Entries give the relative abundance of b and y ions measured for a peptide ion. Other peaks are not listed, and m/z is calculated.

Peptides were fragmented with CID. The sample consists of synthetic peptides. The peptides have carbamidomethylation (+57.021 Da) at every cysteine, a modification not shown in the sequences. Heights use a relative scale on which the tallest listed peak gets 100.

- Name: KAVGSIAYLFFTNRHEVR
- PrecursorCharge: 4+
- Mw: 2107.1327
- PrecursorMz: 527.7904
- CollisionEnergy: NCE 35
ProductMz,height [%],ion
175.119,2,y1
232.802,2,y5+++
274.187,9,y2
314.195,3,b7++
348.699,3,y5++
353.521,3,y8+++
395.727,4,b8++
403.230,23,y3
405.720,4,y6++
440.239,20,y10+++
443.261,8,b5
452.269,4,b9++
456.244,11,y7++
494.593,29,y11+++
518.272,23,y12+++
540.289,3,y4
556.345,16,b6
569.311,2,b15+++
584.978,2,y14+++
599.337,2,b11++
603.312,98,y9++
603.985,100,y15+++
612.325,5,b16+++
627.382,31,b7
637.008,10,y16+++
659.854,69,y10++
660.687,34,y17+++
741.386,55,y11++
776.905,21,y12++
784.933,5,b14++
790.446,26,b8
833.447,2,y13++
876.963,3,y14++
903.530,8,b9
905.473,18,y15++
END

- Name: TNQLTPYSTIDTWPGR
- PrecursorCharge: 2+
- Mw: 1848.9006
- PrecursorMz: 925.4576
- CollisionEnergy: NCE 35
ProductMz,height [%],ion
329.193,12,y3
344.156,2,b3
457.241,3,b4
515.273,9,y4
516.759,1,y9++
558.288,9,b5
598.291,1,y10++
616.320,6,y5
646.817,2,y11++
697.341,2,y12++
731.347,9,y6
818.404,7,b7
844.431,4,y7
945.479,5,y8
1006.484,1,b9
1032.511,6,y9
1119.568,2,b10
1195.574,2,y10
1234.595,5,b11
1292.627,100,y11
1335.643,3,b12
1393.675,18,y12
1506.759,4,y13
1521.722,8,b13
END

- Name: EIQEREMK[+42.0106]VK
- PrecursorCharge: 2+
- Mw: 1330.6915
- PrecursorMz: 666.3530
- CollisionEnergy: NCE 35
ProductMz,height [%],ion
243.134,3,b2
246.181,22,y2
371.193,3,b3
416.287,28,y3
458.713,2,b7++
481.260,3,y7++
500.235,3,b4
543.766,37,b8++
545.290,28,y8++
547.327,32,y4
593.300,9,b9++
601.832,78,y9++
656.336,31,b5
676.370,9,y5
785.379,31,b6
832.471,25,y6
916.419,38,b7
961.514,14,y7
1086.525,87,b8
1089.572,13,y8
1185.593,100,b9
1202.656,2,y9
END

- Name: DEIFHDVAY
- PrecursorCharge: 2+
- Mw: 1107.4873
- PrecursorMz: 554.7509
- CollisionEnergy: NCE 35
ProductMz,height [%],ion
182.081,32,y1
245.077,6,b2
253.118,24,y2
358.161,3,b3
428.695,1,b7++
432.716,3,y7++
464.214,16,b8++
604.273,2,y5
642.288,1,b5
751.341,8,y6
856.384,42,b7
864.425,9,y7
927.421,100,b8
END

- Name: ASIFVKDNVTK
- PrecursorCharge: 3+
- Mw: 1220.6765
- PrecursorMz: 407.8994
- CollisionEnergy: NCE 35
ProductMz,height [%],ion
159.076,8,b2
248.160,1,y2
272.160,2,b3
352.701,4,y6++
419.229,1,b4
461.272,1,y4
475.769,100,y8++
532.311,46,y9++
576.299,49,y5
704.394,1,y6
END

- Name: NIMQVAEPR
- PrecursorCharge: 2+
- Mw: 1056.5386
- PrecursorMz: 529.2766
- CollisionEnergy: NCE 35
ProductMz,height [%],ion
175.119,2,y1
228.134,29,b2
272.172,50,y2
359.175,14,b3
401.214,50,y3
415.713,18,y7++
472.251,49,y4
487.233,11,b4
571.320,20,y5
586.302,31,b5
657.339,39,b6
699.378,31,y6
786.381,35,b7
830.419,100,y7
883.434,1,b8
END

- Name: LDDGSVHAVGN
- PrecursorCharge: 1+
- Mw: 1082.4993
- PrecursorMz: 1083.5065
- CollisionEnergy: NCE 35
ProductMz,height [%],ion
497.247,9,y5
596.315,2,y6
724.326,20,b7
740.369,10,y8
795.363,49,b8
855.396,18,y9
894.432,100,b9
951.453,29,b10
970.422,2,y10
END

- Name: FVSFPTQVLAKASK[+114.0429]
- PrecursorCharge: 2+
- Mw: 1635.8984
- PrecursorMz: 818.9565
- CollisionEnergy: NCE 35
ProductMz,height [%],ion
247.144,4,b2
261.156,8,y1
334.176,6,b3
348.188,13,y2
419.225,10,y3
481.245,2,b4
530.311,1,y9++
547.320,22,y4
578.838,37,y10++
618.357,25,y5
652.372,25,y11++
679.345,2,b6
688.882,2,b13++
695.888,39,y12++
731.441,36,y6
745.422,4,y13++
807.404,2,b7
830.509,16,y7
906.472,6,b8
958.568,5,y8
1019.556,3,b9
1059.616,8,y9
1090.593,4,b10
1156.668,100,y10
1218.688,5,b11
1289.725,17,b12
1303.737,4,y11
1376.757,16,b13
1390.769,9,y12
END